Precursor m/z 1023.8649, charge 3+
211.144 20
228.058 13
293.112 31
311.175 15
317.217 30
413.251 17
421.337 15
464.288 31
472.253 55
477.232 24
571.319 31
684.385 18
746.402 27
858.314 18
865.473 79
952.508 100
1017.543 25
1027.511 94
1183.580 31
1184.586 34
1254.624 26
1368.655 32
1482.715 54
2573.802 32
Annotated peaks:
317.217 → y3
464.288 → y4
865.473 → y9
952.508 → y10
1183.580 → y12
1254.624 → y13
1368.655 → y14
1482.715 → y15
477.232 → b4
746.402 → b7
1017.543 → b10
211.144 → int. IP
293.112 → int. YE
472.253 → int. PIFN
571.319 → int. PIFNV
1184.586 → y12+i
Top candidate: ALYEVGLTGIPIFNVNNAC(+57.02)ASGSSGLFLGK 90%
Modifications: carbamidomethylation on C19
Theoretical neutral mass: 3068.5641 Da
Precursor error: +2.9 ppm
Matched intensity: 74%
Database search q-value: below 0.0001
From protein: Non-specific lipid-transfer protein-like 2 (daf-22, G5EDP2)
Location: 69-98
Observed mass: 3068.573 Da
Order not fixed by the main ion series: A1-E4, V5-L7, T8-I10, P11-V15, C19-A20, G22-L26, L28-K30

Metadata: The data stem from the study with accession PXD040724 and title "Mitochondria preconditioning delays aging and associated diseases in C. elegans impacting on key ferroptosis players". Biological source: Caenorhabditis elegans. The sample: material: whole worms; extract: tryptic digest of worm lysate. Peptides were produced with trypsin as the protease. Instrument = Q Exactive.